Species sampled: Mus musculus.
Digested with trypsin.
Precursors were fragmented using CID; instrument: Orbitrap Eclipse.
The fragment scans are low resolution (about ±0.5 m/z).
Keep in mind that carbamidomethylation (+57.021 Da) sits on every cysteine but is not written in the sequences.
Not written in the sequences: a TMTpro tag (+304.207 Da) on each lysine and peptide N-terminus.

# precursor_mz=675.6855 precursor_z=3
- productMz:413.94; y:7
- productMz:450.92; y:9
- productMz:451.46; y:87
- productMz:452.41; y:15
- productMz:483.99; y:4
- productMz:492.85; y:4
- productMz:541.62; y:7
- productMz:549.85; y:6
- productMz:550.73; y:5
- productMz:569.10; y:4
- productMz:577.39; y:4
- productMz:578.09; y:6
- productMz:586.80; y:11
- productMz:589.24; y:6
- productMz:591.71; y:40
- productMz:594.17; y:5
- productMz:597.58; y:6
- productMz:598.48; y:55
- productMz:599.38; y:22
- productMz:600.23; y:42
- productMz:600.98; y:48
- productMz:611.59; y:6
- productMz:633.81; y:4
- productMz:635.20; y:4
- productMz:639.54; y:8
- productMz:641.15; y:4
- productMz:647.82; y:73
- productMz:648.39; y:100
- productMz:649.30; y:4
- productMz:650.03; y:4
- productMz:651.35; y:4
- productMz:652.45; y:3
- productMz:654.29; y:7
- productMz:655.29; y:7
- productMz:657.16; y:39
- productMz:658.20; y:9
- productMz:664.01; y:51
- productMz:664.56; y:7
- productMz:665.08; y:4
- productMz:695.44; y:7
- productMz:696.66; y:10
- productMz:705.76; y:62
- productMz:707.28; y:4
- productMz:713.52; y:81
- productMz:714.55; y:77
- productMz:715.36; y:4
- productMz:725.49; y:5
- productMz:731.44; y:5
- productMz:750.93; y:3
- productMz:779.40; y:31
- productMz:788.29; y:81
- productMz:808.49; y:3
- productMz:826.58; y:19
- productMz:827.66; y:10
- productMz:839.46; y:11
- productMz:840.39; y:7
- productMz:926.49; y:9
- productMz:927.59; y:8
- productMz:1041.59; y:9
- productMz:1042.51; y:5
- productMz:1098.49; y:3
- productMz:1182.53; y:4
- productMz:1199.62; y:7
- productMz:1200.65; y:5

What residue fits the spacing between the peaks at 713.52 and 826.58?
Between the peaks lies a gap of 113.06, matching leucine or isoleucine (L/I), for which the residue mass is 113.08.

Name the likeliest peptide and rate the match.
- SFDANSDGTLDFK (99%)

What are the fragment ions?
451.46: y1
452.41: y1 iso1
492.85: y6++
549.85: b8++
598.48: y2
599.38: y2 iso1
600.23: b9++
647.82: b10-H2O++
657.16: b10++
695.44: y3-H2O
713.52: y3
725.49: b4
788.29: b12++
826.58: y4
827.66: y4 iso1
839.46: b5
840.39: b5 iso1
926.49: b6
927.59: y5
1041.59: b7
1042.51: b7 iso1
1098.49: b8
1199.62: b9
1200.65: b9 iso1

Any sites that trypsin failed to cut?
No.

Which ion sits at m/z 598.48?
You are looking at y2 at m/z 598.48, which corresponds to the last 2 residues (FK), charge 1+.